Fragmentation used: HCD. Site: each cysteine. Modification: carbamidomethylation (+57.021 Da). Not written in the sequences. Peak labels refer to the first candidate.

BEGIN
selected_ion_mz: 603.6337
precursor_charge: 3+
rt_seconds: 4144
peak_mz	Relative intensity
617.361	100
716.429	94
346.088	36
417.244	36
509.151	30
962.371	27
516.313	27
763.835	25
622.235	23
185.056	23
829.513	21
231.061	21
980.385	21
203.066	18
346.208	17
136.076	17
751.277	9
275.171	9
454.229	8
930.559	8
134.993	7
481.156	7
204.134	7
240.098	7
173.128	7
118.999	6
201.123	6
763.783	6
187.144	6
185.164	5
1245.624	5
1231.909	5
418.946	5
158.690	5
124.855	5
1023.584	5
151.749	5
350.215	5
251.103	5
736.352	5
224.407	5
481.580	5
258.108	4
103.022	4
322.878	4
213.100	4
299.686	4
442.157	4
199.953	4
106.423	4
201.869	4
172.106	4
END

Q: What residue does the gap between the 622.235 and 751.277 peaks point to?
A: Gap of 129.042 observed, consistent with residue mass 129.043 for glutamate (E).

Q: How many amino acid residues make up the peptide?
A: It has 17 residues.

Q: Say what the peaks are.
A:
imm(Y) 136.08
int VT-28 173.13
int VT 201.12
a2 203.07
y2 204.13
b2 231.06
int EQ-18 240.10
int EQ 258.11
y3 275.17
b3 346.09
y4 346.21
y5 417.24
a4 481.16
b4 509.15
y6 516.31
y7 617.36
b5 622.24
y8 716.43
b6 751.28
y9 829.51
y10 930.56
b8-18 962.37
b8 980.39

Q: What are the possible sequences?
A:
1. DDDYIEQTLVTVAAAGK 99%

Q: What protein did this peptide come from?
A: Transcriptional repressor protein YY1 (YY1, P25490), residues 142 to 158.

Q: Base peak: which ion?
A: m/z 617.361 is identified as y7, representing the last 7 residues (TVAAAGK), charge 1+.

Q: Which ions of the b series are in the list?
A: b2, b3, b4, b5, b6 and b8.

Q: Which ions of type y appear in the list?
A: y2, y3, y4, y5, y6, y7, y8, y9 and y10.